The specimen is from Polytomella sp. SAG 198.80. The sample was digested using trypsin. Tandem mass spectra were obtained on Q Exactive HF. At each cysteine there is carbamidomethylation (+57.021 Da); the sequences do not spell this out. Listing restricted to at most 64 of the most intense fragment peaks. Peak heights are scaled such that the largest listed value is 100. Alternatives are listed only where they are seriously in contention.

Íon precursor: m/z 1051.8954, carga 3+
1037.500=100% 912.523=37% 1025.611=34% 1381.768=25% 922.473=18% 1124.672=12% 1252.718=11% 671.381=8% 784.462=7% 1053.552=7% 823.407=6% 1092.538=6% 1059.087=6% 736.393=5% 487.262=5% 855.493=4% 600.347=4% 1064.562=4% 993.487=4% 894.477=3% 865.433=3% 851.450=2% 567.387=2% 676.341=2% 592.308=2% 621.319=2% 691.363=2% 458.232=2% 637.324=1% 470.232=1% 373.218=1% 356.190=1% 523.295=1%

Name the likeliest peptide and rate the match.
SRVDFAFVDPPTLNNVEQVLGAIAINPTR
Match probability: 99%

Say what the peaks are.
356.19 = y3-NH3 | 373.22 = y3 | 458.23 = b4 | 470.23 = y4-NH3 | 487.26 = y4 | 600.35 = y5 | 637.32 = int PPTLNN | 671.38 = y6 | 676.34 = b6 | 784.46 = y7 | 823.41 = b7 | 855.49 = y8 | 894.48 = a8 | 912.52 = y9 | 922.47 = b8 | 1025.61 = y10 | 1037.50 = b9 | 1059.09 = y20++ | 1124.67 = y11 | 1252.72 = y12 | 1381.77 = y13